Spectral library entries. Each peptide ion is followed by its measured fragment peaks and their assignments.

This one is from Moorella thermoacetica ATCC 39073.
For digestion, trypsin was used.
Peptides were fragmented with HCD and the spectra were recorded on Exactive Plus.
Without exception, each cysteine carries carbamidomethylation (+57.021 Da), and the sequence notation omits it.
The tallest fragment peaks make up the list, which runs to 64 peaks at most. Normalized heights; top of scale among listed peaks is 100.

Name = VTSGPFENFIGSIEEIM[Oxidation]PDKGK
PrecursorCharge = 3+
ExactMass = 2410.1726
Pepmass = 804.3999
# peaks
Mz 171.076 Int 15
Mz 173.128 Int 88 [a2+]
Mz 175.118 Int 40
Mz 183.112 Int 37 [b2-H2O+]
Mz 183.148 Int 17
Mz 185.164 Int 23
Mz 197.128 Int 18
Mz 200.138 Int 15
Mz 201.123 Int 77 [b2+]
Mz 204.134 Int 19 [y2+]
Mz 212.102 Int 16
Mz 213.159 Int 16
Mz 215.138 Int 17 [IE-CO internal]
Mz 217.132 Int 35 [PF-CO internal]
Mz 218.149 Int 17
Mz 229.117 Int 27
Mz 240.133 Int 20
Mz 243.133 Int 15 [IE internal]
Mz 245.128 Int 21 [PF internal]
Mz 270.144 Int 17 [b3-H2O+]
Mz 332.227 Int 29 [y3+]
Mz 341.181 Int 22 [PDK internal]
Mz 374.170 Int 19 [PFE internal]
Mz 488.216 Int 17 [PFEN internal]
Mz 544.308 Int 100 [y5+]
Mz 557.768 Int 18
Mz 614.289 Int 30
Mz 627.341 Int 17 [y6-CH4SO+]
Mz 635.281 Int 14 [PFENF internal]
Mz 660.327 Int 24 [y12++]
Mz 689.674 Int 19
Mz 691.343 Int 41 [y6+]
Mz 716.868 Int 16 [y13++]
Mz 755.404 Int 17
Mz 791.417 Int 16
Mz 847.423 Int 22 [y15++]
Mz 868.479 Int 19
Mz 869.464 Int 20 [y8-CH4SO+]
Mz 871.451 Int 20
Mz 877.431 Int 16
Mz 892.432 Int 16
Mz 909.468 Int 19
Mz 912.445 Int 21
Mz 933.462 Int 26 [y8+]
Mz 949.472 Int 15
Mz 976.474 Int 25 [y17-H2O++]
Mz 985.495 Int 17
Mz 985.982 Int 17
Mz 993.485 Int 18
Mz 998.509 Int 19 [y9-CH4SO+]
Mz 1031.522 Int 16
Mz 1034.004 Int 22 [y18++]
Mz 1062.506 Int 54 [y9+]
Mz 1074.533 Int 20 [b10-H2O+]
Mz 1106.036 Int 22 [y20++]
Mz 1106.532 Int 34 [y20++ isotope]
Mz 1107.051 Int 24
Mz 1175.604 Int 13 [y10+]
Mz 1255.654 Int 34 [y12-CH4SO+]
Mz 1262.628 Int 18 [y11+]
Mz 1301.641 Int 17 [y12-H2O+]
Mz 1319.642 Int 58 [y12+]
Mz 1369.718 Int 13
Mz 1432.732 Int 24 [y13+]
Estimated confidence: 99%

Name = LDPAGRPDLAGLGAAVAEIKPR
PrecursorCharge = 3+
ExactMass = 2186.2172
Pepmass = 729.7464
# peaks
Mz 157.133 Int 12
Mz 159.076 Int 15
Mz 159.091 Int 20
Mz 171.113 Int 33 [GL internal]
Mz 173.129 Int 14
Mz 175.119 Int 50 [y1+]
Mz 183.113 Int 17
Mz 183.149 Int 38
Mz 185.165 Int 16
Mz 197.128 Int 17
Mz 199.107 Int 15
Mz 199.180 Int 19
Mz 201.123 Int 34 [a2+]
Mz 211.144 Int 24
Mz 213.159 Int 15
Mz 215.139 Int 15
Mz 217.133 Int 16
Mz 229.117 Int 27 [b2+]
Mz 242.150 Int 12 [LAG internal]
Mz 245.129 Int 12
Mz 272.172 Int 24 [y2+]
Mz 357.219 Int 17 [y6++]
Mz 358.210 Int 19
Mz 400.267 Int 14 [y3+]
Mz 418.224 Int 16
Mz 442.271 Int 13 [y8++]
Mz 503.276 Int 28
Mz 505.252 Int 12
Mz 513.351 Int 29 [y4+]
Mz 538.794 Int 22
Mz 549.313 Int 17
Mz 574.317 Int 26
Mz 617.333 Int 24 [b13++]
Mz 634.296 Int 13
Mz 642.396 Int 36 [y5+]
Mz 652.851 Int 19 [b14++]
Mz 653.709 Int 36 [y20+++]
Mz 671.348 Int 13
Mz 688.375 Int 14 [b15++]
Mz 705.335 Int 24
Mz 713.430 Int 100 [y6+]
Mz 742.433 Int 14
Mz 778.429 Int 12
Mz 781.418 Int 14
Mz 812.502 Int 50 [y7+]
Mz 835.437 Int 29
Mz 854.508 Int 14
Mz 862.471 Int 19
Mz 883.537 Int 43 [y8+]
Mz 916.500 Int 13
Mz 920.410 Int 16
Mz 923.426 Int 13
Mz 948.519 Int 14
Mz 954.592 Int 13
Mz 980.060 Int 47 [y20++]
Mz 986.541 Int 13
Mz 996.954 Int 13
Mz 997.484 Int 15
Mz 998.507 Int 15
Mz 1006.536 Int 16 [b10+]
Mz 1011.594 Int 44 [y10+]
Mz 1050.535 Int 24
Mz 1063.551 Int 25 [b11+]
Mz 1147.611 Int 14
Estimated confidence: 99%